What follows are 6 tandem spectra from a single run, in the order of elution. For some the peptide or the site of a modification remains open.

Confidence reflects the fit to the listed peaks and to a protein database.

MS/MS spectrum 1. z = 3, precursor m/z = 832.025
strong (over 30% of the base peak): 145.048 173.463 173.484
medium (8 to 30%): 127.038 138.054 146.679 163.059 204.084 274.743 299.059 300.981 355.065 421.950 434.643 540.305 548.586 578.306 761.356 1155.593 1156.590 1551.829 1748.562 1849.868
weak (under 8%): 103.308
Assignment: unknown
Measured neutral mass: 2493.053 Da

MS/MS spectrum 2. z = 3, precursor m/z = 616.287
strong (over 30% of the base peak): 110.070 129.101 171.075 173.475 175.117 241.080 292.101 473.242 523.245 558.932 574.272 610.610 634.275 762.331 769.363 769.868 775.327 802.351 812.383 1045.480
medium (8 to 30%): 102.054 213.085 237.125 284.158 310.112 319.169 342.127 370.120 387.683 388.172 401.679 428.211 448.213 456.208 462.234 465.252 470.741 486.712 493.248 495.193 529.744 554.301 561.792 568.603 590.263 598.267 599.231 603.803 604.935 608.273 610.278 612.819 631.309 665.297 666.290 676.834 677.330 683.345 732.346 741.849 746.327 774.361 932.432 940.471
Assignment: not identified
Measured neutral mass: 1845.839 Da

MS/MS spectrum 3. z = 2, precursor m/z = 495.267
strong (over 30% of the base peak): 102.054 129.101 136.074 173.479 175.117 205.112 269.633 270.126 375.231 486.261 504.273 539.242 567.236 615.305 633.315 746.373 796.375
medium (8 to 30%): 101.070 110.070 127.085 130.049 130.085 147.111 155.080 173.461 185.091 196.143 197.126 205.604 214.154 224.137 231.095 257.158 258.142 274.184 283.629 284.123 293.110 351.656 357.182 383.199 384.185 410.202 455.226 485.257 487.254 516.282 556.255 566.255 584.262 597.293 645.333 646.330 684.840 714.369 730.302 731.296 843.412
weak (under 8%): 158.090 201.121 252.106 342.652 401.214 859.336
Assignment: TRVEELDK
How sure: low, 40%
Competing matches: EKVEESLR, very low, 10%; EKEVEISR, very low, 5%; EKLDEISR, very low, 5%; none of these, low, 40%
More than one peptide fits the precursor and some of the fragments.
Measured neutral mass: 988.519 Da
Assigned peaks (first sequence): Imm-E = 102.05; y1-H2O = 129.10; y1-NH3 = 130.09; y1 = 147.11; b4 = 486.26; b5-H2O = 597.29; b5 = 615.31; y6-H2O = 714.37; b7 = 843.41

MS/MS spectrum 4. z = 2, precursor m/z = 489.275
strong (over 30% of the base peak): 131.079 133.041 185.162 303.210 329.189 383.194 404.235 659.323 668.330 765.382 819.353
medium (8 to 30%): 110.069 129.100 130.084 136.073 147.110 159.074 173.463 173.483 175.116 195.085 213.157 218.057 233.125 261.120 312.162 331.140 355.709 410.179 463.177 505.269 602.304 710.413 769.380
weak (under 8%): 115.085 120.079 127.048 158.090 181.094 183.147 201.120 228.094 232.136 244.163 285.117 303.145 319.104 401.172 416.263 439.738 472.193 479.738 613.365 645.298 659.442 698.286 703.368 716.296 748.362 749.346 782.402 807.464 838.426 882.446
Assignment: VLPYSDKR
How sure: high, 95%
Calculated monoisotopic mass: 976.5342 Da; Measured neutral mass: 976.535 Da; Residues whose order the peaks leave open: S5-D6
Assigned peaks: Imm-Y = 136.07; y1-NH3 = 158.09; y1 = 175.12; a2 = 185.16; b2 = 213.16; y2 = 303.21; y6²⁺ = 383.19; y7²⁺ = 439.74; internal PYSD = 463.18; y4 = 505.27; y5 = 668.33; y6-NH3 = 748.36; y6 = 765.38
Probably co-isolated: SAC[+57.0215]GIC[+57.0215]PGR (2+), giving b2 = 159.07; b3 = 319.10; y3 = 329.19; y5 = 602.30; y6 = 659.32; y7 = 819.35

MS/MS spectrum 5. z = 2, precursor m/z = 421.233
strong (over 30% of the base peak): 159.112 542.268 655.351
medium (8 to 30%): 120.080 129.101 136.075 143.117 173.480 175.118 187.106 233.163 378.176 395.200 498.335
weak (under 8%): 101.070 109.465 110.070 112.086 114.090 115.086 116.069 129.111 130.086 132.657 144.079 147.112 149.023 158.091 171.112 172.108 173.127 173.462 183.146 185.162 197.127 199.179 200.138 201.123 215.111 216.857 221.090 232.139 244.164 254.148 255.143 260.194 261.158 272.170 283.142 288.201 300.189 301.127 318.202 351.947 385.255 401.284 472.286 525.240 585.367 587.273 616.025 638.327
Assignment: SVLFYGR
How sure: high, 90%
Calculated monoisotopic mass: 840.4494 Da; Measured neutral mass: 840.451 Da; Residues whose order the peaks leave open: S1-V2
Assigned peaks: Imm-R-NH3 = 112.09; Imm-F = 120.08; Imm-R = 129.11; Imm-Y = 136.08; y1-NH3 = 158.09; a2 = 159.11; y1 = 175.12; b2 = 187.11; y2-NH3 = 215.11; internal YG = 221.09; y2 = 232.14; internal LF-CO = 233.16; internal LF = 261.16; b3 = 300.19; y3-NH3 = 378.18; y3 = 395.20; y4-NH3 = 525.24; y4 = 542.27; y5-NH3 = 638.33; y5 = 655.35

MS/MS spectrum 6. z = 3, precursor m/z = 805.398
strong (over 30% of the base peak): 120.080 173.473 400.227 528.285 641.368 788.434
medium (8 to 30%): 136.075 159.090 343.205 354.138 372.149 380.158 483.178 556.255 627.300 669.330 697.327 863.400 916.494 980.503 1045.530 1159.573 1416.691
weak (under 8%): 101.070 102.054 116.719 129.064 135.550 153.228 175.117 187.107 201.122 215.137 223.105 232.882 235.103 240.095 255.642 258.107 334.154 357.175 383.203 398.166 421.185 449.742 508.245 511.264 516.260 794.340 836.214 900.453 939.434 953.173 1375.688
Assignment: YSFWLTTVEQNEQFIQGPAR
How sure: very high, 99%
Calculated monoisotopic mass: 2413.1703 Da; Measured neutral mass: 2413.172 Da; Residues whose order the peaks leave open: Y1-F3, W4-L5, T6-Q10, P18-A19
Assigned peaks: Imm-Q = 101.07; Imm-E = 102.05; Imm-F = 120.08; Imm-Y = 136.08; Imm-W = 159.09; y1 = 175.12; internal TV = 201.12; internal LT = 215.14; a2 = 223.11; internal SF = 235.10; internal EQ-H2O = 240.10; internal EQ = 258.11; internal FW = 334.15; y3 = 343.21; internal EQN-H2O = 354.14; internal VEQ = 357.18; internal EQN = 372.15; b3-H2O = 380.16; y4-NH3 = 383.20; b3 = 398.17; y4 = 400.23; internal SFW = 421.19; y5-NH3 = 511.26; y5 = 528.29; y6 = 641.37; a5 = 669.33; b5 = 697.33; y7 = 788.43; y8 = 916.49; y9 = 1045.53; y10 = 1159.57

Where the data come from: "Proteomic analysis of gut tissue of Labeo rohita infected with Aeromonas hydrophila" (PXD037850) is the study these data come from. Sampled organism(s): Labeo rohita. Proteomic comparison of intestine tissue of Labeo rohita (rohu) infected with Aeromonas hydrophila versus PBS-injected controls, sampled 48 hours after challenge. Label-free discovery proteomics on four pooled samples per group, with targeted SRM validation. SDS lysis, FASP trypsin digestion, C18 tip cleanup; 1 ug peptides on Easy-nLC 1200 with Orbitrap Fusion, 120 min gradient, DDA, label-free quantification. Sample conditions: material: intestine tissue; treatment: vehicle (PBS injection); time: 48 hours post infection. Peptides were produced with trypsin as the protease. These are HCD spectra acquired on Orbitrap Fusion.